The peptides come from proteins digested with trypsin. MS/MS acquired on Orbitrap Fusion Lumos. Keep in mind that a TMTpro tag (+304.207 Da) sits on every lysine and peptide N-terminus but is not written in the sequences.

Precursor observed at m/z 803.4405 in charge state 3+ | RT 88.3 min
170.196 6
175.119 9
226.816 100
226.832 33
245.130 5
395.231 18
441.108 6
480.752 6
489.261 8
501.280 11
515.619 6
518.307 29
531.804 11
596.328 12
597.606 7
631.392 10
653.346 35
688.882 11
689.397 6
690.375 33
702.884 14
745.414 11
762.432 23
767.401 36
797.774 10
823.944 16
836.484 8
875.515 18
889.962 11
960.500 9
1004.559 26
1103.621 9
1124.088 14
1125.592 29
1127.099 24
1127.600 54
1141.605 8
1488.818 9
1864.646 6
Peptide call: VRNDMGLTNVEIMIPFVR
Reliability: firm
Runners-up: -
Modifications: only the fixed ones
Chemical formula: C100[13C]7H179N27[15N]2O29S2
Explained intensity: 47%
Bond coverage: 11 of 17
Measured neutral mass: 2407.300 Da
Order taken from the database: V1-D4, L7-T8, P15-V17
Annotated peaks: y1 175.119 | internal-IM 245.130 | b4++ 395.231 | b6-NH3++ 480.752 | b6++ 489.261 | y4-NH3 501.280 | y4 518.307 | b8++ 596.328 | y5 631.392 | b9++ 653.346 | b10++ 702.884 | y6-NH3 745.414 | y6 762.432 | b11++ 767.401 | prec-NH3+++ 797.774 | b12++ 823.944 | y7 875.515 | b6-NH3 960.500 | y8 1004.559 | y9 1103.621 | y13 1488.818